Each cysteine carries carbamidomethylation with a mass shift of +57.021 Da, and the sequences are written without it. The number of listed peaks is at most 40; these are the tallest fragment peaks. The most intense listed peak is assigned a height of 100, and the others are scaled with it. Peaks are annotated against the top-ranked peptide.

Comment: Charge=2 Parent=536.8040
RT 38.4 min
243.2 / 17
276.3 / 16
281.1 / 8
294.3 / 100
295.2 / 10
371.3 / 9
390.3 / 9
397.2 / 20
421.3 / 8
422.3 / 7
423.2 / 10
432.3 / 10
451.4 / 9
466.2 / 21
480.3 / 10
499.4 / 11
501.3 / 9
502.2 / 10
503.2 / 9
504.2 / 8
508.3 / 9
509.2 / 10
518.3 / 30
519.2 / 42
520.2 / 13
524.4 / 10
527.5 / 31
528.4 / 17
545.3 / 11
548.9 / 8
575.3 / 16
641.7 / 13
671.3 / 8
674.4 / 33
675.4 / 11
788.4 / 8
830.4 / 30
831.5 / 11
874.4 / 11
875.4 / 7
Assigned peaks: 243.2 = b2 | 371.3 = a4 | 432.3 = y4 | 480.3 = y9^2+ | 527.5 = precursor-H2O^2+ | 545.3 = y5 | 674.4 = y6 | 675.4 = y6 M+1 | 830.4 = y8 | 831.5 = y8 M+1
Top candidate: LEGVELTVGR
Confidence: 99%
Mods: none; Formula: C46H81N13O16; Calculated monoisotopic mass: 1071.5924 Da; Error: +1.0 ppm; Intensity explained: 27%; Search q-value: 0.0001; Protein match: DNA ligase (NAD(+)) (CHLRE_06g294200v5, A0A2K3DQM5); Species: Chlamydomonas reinhardtii; Order not fixed by the main ion series: G3-V4, T7-R10

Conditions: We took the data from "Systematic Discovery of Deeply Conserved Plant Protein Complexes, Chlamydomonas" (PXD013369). The sample is from Chlamydomonas reinhardtii. Proteolysis was carried out with trypsin. Fragmentation mode: CID. Fragment m/z values are accurate only to about 0.5.